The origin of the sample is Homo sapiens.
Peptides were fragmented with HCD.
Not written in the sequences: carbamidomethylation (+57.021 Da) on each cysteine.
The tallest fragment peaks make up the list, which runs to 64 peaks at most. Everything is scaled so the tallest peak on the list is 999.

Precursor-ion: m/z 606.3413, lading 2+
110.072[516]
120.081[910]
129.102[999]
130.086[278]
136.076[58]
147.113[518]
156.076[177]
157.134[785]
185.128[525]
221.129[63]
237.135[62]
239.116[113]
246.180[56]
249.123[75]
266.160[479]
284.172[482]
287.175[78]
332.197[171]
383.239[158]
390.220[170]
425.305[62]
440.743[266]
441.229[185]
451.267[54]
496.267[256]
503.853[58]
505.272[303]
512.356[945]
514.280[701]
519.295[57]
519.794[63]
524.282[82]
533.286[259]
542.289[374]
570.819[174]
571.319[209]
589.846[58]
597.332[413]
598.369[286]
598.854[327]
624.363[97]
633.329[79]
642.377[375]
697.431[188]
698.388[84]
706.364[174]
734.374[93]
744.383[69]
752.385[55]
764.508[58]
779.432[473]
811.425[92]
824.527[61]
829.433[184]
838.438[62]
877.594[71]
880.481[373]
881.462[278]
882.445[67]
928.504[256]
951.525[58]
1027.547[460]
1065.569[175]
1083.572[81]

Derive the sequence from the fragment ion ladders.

Given a precursor m/z of 606.3413 and a charge of 2+, the neutral mass equals 1210.668 Da.

y ladder, starting at 19.018 for water plus a proton, read from the C-terminus:
y1 147.113: +128.095 = K
y2 284.172: +137.059 = H
y3 383.239: +99.067 = V
y4 514.280: +131.041 = M
y5 642.377: +128.097 = K
y6 779.432: +137.055 = H
y7 880.481: +101.049 = T
y8 1027.547: +147.066 = F
MH+ minus the last y ion: 184.13 = tentatively A + L/I, order unknown

b ions read from the N-terminal end; the starting point is a proton (1.007):
b2 185.128: +184.121 = tentatively A + L/I, order unknown
b3 332.197: +147.069 = F
b 829.433: +497.236 = a gap, left open
b 928.504: +99.071 = V
b 1065.569: +137.065 = H
What remains between the final b ion and the whole peptide (MH+, less water)? 128.10 = K

These singly charged ions give only part of the sequence: {184.121}FTHKMVHK.

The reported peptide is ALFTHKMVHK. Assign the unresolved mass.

184.121 = AL (calculated 184.121)
Its calculated mass is 1210.664 Da, and the precursor gives 1210.668.

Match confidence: 99%
Interpreted peaks: 110.072 imm. H, 120.081 imm. F, 129.102 y1-18, 130.086 y1-17, 147.113 y1, 157.134 a2, 185.128 b2, 221.129 int. FT-28, 237.135 int. VH, 249.123 int. FT, 266.160 y2-18, 284.172 y2, 332.197 b3, 383.239 y3, 390.220 y6^2+, 440.743 y7^2+, 496.267 y4-18, 505.272 y8-18^2+, 514.280 y4, 524.282 b9-18^2+, 533.286 b9^2+, 570.819 y9^2+, 571.319 y9^2+ 13C, 597.332 prec-18^2+, 642.377 y5, 779.432 y6, 811.425 b7-18, 829.433 b7, 880.481 y7, 928.504 b8, 1027.547 y8, 1065.569 b9